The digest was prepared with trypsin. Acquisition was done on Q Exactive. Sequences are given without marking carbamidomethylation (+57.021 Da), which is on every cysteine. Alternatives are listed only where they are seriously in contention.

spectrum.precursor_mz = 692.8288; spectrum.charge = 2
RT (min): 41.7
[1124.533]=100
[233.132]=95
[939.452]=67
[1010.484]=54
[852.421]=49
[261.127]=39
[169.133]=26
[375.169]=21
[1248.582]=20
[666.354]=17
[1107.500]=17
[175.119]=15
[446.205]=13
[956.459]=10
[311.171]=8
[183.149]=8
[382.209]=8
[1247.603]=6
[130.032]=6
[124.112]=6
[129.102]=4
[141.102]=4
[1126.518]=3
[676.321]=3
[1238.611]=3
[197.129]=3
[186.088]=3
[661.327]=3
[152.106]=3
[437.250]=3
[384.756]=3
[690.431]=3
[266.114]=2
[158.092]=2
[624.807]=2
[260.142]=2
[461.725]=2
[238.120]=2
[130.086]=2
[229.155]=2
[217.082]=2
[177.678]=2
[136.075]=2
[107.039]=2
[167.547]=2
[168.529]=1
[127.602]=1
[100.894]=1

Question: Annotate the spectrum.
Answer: 175.12 is y1 +R, 437.25 is y3 +YV, 666.35 is y5 +TQ, 852.42 is y7 +GE, 939.45 is y8 +S, 1010.48 is y9 +A, 1124.53 is y10 +N, 261.13 is b2 +M[Oxidation]I, 375.17 is b3 +N, 446.21 is b4 +A, 158.09 is y1-NH3, 1107.50 is y10-NH3, 197.13 is b2-CH4SO, 311.17 is b3-CH4SO, 382.21 is b4-CH4SO, 233.13 is a2, 186.09 is int NA, 136.08 is immonium Y

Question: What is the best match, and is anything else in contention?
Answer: M[Oxidation]INASGETQYVR
Assignment confidence: 99%

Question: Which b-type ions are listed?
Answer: b2, b3 and b4.

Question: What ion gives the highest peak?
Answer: The peak at m/z 1124.533 comes from y10, that is, the last 10 residues (NASGETQYVR), charge 1+.

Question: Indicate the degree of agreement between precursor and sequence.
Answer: Compared with the calculated m/z (692.8299), the error amounts to -1.6 ppm.